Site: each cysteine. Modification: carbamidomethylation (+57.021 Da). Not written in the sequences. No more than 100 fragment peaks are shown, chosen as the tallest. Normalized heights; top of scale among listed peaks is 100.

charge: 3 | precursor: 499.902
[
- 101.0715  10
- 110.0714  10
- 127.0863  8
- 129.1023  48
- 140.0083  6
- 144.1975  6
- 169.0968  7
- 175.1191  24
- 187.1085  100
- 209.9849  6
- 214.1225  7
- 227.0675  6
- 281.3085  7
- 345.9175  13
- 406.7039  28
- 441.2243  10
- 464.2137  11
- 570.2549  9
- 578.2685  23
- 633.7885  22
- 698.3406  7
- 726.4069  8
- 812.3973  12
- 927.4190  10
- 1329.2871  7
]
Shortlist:
* DVQDLDGGKEHER (prob. 0.99)
Molecular formula: C60H96N20O25
Explained intensity: 68%
Bond coverage: 7 of 12
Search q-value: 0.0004
Source protein: RUN and FYVE domain-containing protein 1 (RUFY1, Q96T51)
Observed mass: 1496.684 Da
Order taken from the database: D1-Q3, D4-L5, H11-E12
Peak identities: 175.1191 y1+, 441.2243 y3+, 570.2549 y4+, 698.3406 y5+, 812.3973 y7+, 406.7039 y7++, 927.4190 y8+, 464.2137 y8++, 578.2685 y10++, 633.7885 y11-NH3++, 187.1085 a2+, 101.0715 immonium Q, 110.0714 immonium H

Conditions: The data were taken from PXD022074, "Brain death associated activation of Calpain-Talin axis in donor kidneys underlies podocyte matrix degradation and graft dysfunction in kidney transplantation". Derived from Homo sapiens. Biopsies homogenised in RIPA with inhibitors; pools of five per outcome separated by SDS-PAGE, lanes cut into horizontal slices, in-gel reduction, alkylation and trypsin digestion; nano-UHPLC-MS/MS on Q Exactive HF, label-free. The sample: run type: fraction series; material: kidney cortex biopsy, pooled; fraction: gel slice 09. The protease here was trypsin. Instrument | Q Exactive HF.